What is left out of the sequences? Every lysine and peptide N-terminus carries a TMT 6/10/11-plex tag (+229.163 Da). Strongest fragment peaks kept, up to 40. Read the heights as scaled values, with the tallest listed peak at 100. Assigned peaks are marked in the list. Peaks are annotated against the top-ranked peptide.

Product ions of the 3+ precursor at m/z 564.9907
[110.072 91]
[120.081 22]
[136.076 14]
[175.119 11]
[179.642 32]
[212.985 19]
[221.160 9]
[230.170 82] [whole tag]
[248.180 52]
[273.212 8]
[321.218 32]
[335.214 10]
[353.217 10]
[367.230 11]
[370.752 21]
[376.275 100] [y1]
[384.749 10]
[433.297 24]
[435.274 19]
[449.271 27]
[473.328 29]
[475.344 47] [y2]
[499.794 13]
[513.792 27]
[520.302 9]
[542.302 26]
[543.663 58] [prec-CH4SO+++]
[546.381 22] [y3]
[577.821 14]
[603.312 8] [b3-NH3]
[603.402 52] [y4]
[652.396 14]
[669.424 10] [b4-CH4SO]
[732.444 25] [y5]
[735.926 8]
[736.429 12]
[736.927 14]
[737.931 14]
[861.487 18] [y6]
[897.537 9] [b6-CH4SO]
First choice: RM[Oxidation]SLVEEGAVK
Estimated probability: 0.99
Alternatives: nothing close
Chemical formula: C67[13C]8H131N17[15N]2O22S; Calculated monoisotopic mass: 1691.9646 Da; Error: -8.4 ppm; Intensity explained: 42%; Bond coverage: 6 of 10; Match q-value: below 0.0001; Measured neutral mass: 1691.950 Da; Order taken from the database: R1-V5

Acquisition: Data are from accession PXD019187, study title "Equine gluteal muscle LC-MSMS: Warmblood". In terms of species, the sample is from Equus caballus. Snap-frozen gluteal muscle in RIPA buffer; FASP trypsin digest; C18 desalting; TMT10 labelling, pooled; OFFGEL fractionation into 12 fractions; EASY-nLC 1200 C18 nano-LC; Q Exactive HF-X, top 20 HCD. Recorded for this sample: strain: Warmblood; material: gluteus medius muscle; mixed groups: myofibrillar myopathy and control horses in one TMT10 set; extract: RIPA buffer protein extract, tryptic peptides. Enzyme: trypsin.